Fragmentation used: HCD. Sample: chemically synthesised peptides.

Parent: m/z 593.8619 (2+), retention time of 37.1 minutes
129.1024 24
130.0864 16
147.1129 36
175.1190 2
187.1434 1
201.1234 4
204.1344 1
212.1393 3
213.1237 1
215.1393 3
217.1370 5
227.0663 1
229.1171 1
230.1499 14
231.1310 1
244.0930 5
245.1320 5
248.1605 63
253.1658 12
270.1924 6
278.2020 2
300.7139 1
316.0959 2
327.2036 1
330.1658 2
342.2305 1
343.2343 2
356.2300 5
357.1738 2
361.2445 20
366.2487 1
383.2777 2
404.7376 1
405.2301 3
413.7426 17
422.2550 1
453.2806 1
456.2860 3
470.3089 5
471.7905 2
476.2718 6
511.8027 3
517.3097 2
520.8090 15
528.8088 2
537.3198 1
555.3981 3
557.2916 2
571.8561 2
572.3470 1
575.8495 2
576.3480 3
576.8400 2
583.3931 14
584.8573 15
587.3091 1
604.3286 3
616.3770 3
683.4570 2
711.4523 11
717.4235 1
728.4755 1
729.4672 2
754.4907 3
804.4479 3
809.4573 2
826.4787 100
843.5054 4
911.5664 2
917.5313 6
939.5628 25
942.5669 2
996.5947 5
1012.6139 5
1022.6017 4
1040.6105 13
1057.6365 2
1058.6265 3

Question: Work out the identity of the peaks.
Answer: 129.1024: y1-H2O | 130.0864: y1-NH3 | 147.1129: y1 | 187.1434: IT-CO internal | 201.1234: LS internal | 215.1393: IT internal | 229.1171: DI internal | 230.1499: y2-H2O | 231.1310: y2-NH3 | 244.0930: QD internal | 248.1605: y2 | 253.1658: b2-NH3 | 270.1924: b2 | 330.1658: DIT internal | 343.2343: y3-H2O | 356.2300: b6(2+) | 361.2445: y3 | 366.2487: b3-NH3 | 383.2777: b3 | 404.7376: b7-H2O(2+) | 405.2301: b7-NH3(2+) | 413.7426: b7(2+) | 453.2806: b4-NH3 | 470.3089: b4 | 476.2718: y4 | 511.8027: b9-H2O(2+) | 520.8090: b9(2+) | 528.8088: y9-NH3(2+) | 537.3198: y9(2+) | 555.3981: a5 | 583.3931: b5 | 584.8573: parent-H2O(2+) | 587.3091: y5-NH3 | 604.3286: y5 | 683.4570: a6 | 711.4523: b6 | 804.4479: y7 | 809.4573: b7-NH3 | 826.4787: b7 | 911.5664: a8 | 917.5313: y8 | 939.5628: b8 | 1012.6139: a9 | 1022.6017: b9-H2O | 1040.6105: b9

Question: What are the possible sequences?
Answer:
#1 LRLSIQDITK, high

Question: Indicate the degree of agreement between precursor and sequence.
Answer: The mass error is +0.9 ppm, as the calculated m/z is 593.8613.

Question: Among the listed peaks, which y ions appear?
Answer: y1, y2, y3, y4, y5, y7, y8 and y9.

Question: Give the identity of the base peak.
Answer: mz=826.4787; ion=b7; description=the first 7 residues (LRLSIQD), charge 1+

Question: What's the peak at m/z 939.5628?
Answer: You are looking at b8 at m/z 939.5628, which corresponds to the first 8 residues (LRLSIQDI), charge 1+.